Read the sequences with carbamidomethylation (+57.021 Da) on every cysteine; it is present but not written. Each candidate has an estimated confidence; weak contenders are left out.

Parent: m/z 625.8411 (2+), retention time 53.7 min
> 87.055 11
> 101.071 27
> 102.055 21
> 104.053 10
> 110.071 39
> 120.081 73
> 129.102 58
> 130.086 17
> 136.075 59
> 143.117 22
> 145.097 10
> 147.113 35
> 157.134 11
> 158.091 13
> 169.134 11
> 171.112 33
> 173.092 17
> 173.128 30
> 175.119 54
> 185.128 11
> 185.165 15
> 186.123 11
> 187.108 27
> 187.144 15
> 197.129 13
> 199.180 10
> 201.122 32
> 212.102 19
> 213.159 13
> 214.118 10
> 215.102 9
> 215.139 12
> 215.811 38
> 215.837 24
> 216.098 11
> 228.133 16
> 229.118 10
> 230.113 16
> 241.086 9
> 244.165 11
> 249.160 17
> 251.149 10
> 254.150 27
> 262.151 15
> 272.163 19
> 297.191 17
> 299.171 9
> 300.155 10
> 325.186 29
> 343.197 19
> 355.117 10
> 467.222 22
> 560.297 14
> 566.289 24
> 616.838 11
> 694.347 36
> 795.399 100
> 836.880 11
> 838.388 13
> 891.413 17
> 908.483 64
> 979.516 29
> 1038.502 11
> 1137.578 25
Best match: LGTALTQVYER
Probability correct: 99%
Modified residues: none | Theoretical neutral mass: 1249.6667 Da | Share of listed intensity explained: 55% | Bonds covered: 9 of 10
Matched peaks: immonium Q 101.07, immonium E 102.06, immonium Y 136.08, a2 143.12, int(TA-28) 145.10, int(AL-28) 157.13, y1-17 158.09, b2 171.11, int(TA) 173.09, y1 175.12, int(AL) 185.13, int(LT-28) 187.14, int(LT-18) 197.13, int(TQ-18) 212.10, int(LT) 215.14, int(QV) 228.13, int(TQ) 230.11, a3 244.17, b3-18 254.15, b3 272.16, b4-18 325.19, b4 343.20, y3 467.22, y10-18^2 560.30, y4 566.29, precursor-18^2 616.84, y5 694.35, y6 795.40, y7 908.48, y8 979.52, y10 1137.58

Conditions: Protease used: trypsin. How were the spectra acquired? On Q Exactive HF-X, using HCD.